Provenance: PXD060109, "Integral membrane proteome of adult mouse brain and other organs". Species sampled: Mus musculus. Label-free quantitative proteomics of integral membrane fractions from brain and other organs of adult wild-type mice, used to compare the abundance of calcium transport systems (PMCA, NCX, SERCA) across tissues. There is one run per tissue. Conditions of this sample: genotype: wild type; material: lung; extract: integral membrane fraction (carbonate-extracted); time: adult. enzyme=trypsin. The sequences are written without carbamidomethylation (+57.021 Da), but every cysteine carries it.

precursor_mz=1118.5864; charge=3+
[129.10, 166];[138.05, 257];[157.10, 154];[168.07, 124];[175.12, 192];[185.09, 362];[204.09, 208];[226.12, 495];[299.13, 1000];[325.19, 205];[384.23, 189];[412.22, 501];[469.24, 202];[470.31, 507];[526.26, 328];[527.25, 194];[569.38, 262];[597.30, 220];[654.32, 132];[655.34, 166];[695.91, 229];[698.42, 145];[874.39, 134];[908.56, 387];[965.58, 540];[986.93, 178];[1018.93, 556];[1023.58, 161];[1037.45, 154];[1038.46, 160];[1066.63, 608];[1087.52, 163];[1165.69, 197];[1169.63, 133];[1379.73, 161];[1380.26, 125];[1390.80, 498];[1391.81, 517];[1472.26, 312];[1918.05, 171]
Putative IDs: {"[+27.9949]-GVNIGGAGSYIYEKPQTEAPQVTGPIEVPVVR": "high, 90%"}
Chemical formula: C150H237N39O48
Precursor error: +2.1 ppm
Intensity explained: 71%
Bond coverage: 16 of 31
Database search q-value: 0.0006
From protein: Cysteine-rich protein 2 (Crip2, Q9DCT8)
Species: Mus musculus
Peak identities: 299.13 b3 | 1066.63 y10 | 965.58 y9 | 1391.81 y13 13C | 470.31 y4 | 412.22 b4 | 1390.80 y13 | 226.12 int. PQ | 908.56 y8 | 185.09 b2 | 526.26 b6 | 569.38 y5 | 695.91 y13(2+) | 597.30 b7 | 325.19 int. PQV | 469.24 b5 | 1165.69 y11 | 527.25 int. SYIY | 175.12 y1 | 384.23 a4 | 157.10 a2 | 698.42 y6 | 654.32 b8